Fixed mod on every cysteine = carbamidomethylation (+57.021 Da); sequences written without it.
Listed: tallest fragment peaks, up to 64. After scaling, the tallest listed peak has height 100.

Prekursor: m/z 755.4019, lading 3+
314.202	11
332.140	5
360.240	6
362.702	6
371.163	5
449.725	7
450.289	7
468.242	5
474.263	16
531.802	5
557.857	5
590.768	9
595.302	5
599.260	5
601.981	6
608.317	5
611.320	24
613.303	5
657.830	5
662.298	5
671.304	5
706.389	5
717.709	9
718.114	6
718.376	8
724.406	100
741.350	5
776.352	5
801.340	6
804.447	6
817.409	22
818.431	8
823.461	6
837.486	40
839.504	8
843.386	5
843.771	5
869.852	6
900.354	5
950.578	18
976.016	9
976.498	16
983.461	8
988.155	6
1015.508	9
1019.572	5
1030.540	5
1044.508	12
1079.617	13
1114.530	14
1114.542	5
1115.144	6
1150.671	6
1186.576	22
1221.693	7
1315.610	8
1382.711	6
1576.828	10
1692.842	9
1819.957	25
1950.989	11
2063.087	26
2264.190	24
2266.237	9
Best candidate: LSIMKDEPEAAELILHDALR, 99%
Modified residues: none
Precursor error: -1.9 ppm
Share of listed intensity explained: 54%
Backbone bonds with an ion: 13 of 19
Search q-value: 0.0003
Order not shown by the fragments: S2-I3, K5-D6, P8-E9, D17-R20
Annotated peaks:
b3 314.20
y6++ 362.70
y4 474.26
y9-NH3++ 531.80
y5 611.32
y6-H2O 706.39
y19+++ 717.71
y6 724.41
b7 817.41
b15-H2O++ 818.43
y7 837.49
y8 950.58
y17++ 976.02
y9 1079.62
b10 1114.54
y10 1150.67
y11 1221.69
y14 1576.83
y16 1819.96
y17 1950.99
prec 2264.19

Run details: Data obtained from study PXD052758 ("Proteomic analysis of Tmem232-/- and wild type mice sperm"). The sample material stems from Mus musculus. The sample: material: sperm from caudal epididymis; time: 8 weeks old; multiplexed genotypes: Tmem232 knockout and wild type. Enzyme used for proteolysis: trypsin. The measurements were made on timsTOF Pro. Fragment peaks have been charge-reduced to 1+ wherever their charge could be determined.